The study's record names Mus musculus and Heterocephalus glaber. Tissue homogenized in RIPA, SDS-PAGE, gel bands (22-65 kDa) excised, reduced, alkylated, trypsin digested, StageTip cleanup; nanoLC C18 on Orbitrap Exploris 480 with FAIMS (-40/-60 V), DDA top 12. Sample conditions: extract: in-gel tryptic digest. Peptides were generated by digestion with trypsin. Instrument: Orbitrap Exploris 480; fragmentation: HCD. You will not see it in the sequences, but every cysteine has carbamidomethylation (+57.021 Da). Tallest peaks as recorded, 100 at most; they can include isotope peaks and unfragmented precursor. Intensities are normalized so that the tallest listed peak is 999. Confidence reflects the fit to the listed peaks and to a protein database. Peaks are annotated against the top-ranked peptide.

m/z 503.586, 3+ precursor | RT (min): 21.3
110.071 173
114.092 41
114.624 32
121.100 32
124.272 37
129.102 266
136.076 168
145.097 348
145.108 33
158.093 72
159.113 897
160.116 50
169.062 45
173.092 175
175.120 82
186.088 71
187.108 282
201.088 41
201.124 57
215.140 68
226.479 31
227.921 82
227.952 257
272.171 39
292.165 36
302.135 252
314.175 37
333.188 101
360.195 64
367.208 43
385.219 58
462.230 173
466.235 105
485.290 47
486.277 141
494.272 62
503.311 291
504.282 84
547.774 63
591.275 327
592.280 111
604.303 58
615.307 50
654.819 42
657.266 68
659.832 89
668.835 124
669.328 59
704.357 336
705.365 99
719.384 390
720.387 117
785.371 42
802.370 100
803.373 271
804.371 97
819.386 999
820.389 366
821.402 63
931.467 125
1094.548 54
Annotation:
110.071 imm H
129.102 y1-H2O
136.076 imm Y
145.097 a2
173.092 b2
302.135 b3
367.208 y3-H2O
385.219 y3
466.235 y8^2
547.774 y9^2
604.303 y10^2
615.307 y5
659.832 y11-H2O^2
668.835 y11^2
704.357 y12^2
785.371 y7-H2O
803.373 y7
804.371 y7 M+1
931.467 y8
1094.548 y9
Peptide call: TAELYKGMTEHTK [0.99]
PTMs: none
Formula: C65H105N17O22S
Precursor neutral mass: 1507.736 Da
Order not shown by the fragments: G7-M8, T9-E10, H11-K13